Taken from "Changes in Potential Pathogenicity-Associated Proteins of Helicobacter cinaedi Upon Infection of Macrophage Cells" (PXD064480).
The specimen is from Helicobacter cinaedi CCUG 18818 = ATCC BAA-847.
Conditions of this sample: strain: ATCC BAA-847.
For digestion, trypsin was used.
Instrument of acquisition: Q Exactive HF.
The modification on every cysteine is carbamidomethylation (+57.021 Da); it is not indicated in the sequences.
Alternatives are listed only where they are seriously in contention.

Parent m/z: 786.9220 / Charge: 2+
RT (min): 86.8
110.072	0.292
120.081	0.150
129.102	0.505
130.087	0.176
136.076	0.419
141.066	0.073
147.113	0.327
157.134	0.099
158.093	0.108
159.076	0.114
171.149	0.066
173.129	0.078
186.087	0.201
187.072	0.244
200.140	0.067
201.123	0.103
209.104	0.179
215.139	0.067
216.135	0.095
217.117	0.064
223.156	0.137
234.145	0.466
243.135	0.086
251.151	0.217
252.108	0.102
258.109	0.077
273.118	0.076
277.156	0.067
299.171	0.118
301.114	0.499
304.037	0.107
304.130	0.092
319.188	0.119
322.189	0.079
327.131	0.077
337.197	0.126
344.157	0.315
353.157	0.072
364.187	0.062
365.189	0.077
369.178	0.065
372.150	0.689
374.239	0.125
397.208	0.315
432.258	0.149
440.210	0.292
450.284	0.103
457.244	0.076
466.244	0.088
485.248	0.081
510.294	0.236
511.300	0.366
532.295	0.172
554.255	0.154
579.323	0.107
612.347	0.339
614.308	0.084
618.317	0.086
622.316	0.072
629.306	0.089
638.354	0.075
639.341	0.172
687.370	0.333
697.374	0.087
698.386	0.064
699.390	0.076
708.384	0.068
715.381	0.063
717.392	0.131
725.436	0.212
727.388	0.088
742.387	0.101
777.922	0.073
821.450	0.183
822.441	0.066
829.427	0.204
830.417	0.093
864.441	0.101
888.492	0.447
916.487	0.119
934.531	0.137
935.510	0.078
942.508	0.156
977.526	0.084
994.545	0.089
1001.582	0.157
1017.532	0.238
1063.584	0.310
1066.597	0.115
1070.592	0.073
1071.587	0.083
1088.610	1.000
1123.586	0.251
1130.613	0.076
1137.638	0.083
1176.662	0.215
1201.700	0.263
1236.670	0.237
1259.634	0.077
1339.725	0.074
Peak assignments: 147.113 -> y1, 374.239 -> y3, 511.300 -> y4, 612.347 -> y5, 725.436 -> y6, 888.492 -> y7, 1001.582 -> y8, 1088.610 -> y9, 1201.700 -> y10, 187.072 -> b2, 301.114 -> b3, 372.150 -> b4, 129.102 -> y1-H2O, 130.087 -> y1-NH3, 1070.592 -> y9-H2O, 1071.587 -> y9-NH3, 554.255 -> b6-H2O, 830.417 -> b8-H2O, 159.076 -> a2, 273.118 -> a3, 344.157 -> a4, 777.922 -> precursor-H2O++, 299.171 -> internal NAI, 353.157 -> internal THN, 364.187 -> internal SIY, 466.244 -> internal LTHN, 110.072 -> imm H, 136.076 -> imm Y
What it could be: {"GENAISIYLTHNIK": "99%"}
Modifications: none
Elemental formula: C70H113N19O22
Monoisotopic mass: 1571.8308 Da
Precursor mass error: -0.8 ppm
Matched intensity: 44%
From protein: Type VI secretion protein, VC_A0114 family (HCBAA847_1601, A0AAI8QGN0)
Protein positions: 443-456
Residues whose order the peaks leave open: G1-E2, N12-I13